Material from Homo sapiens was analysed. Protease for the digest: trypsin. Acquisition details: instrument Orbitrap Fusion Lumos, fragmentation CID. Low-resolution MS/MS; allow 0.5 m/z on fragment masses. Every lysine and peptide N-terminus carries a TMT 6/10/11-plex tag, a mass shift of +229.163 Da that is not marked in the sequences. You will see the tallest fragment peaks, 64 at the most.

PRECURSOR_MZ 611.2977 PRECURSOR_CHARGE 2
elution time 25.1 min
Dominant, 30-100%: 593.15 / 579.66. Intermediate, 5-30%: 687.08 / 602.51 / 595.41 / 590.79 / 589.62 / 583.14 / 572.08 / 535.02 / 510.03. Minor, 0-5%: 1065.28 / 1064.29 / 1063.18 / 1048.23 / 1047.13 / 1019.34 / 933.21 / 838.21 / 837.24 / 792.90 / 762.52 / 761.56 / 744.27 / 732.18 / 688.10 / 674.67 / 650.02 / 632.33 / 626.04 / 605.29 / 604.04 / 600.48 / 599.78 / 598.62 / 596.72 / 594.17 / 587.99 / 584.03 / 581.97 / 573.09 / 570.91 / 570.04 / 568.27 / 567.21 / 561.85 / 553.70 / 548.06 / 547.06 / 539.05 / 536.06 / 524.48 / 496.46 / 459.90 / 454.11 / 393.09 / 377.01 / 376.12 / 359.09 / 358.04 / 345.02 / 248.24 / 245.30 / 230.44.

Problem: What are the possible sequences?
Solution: NIDDGTSDR, probability 0.95

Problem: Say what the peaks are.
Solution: y5 = 535.02, y6 = 650.02, b3 = 572.08, b4 = 687.08, b5 = 744.27, b8 = 1047.13, y4-18^2+ = 230.44, y5 13C = 536.06, b3 13C = 573.09, b4 13C = 688.10, b8 13C = 1048.23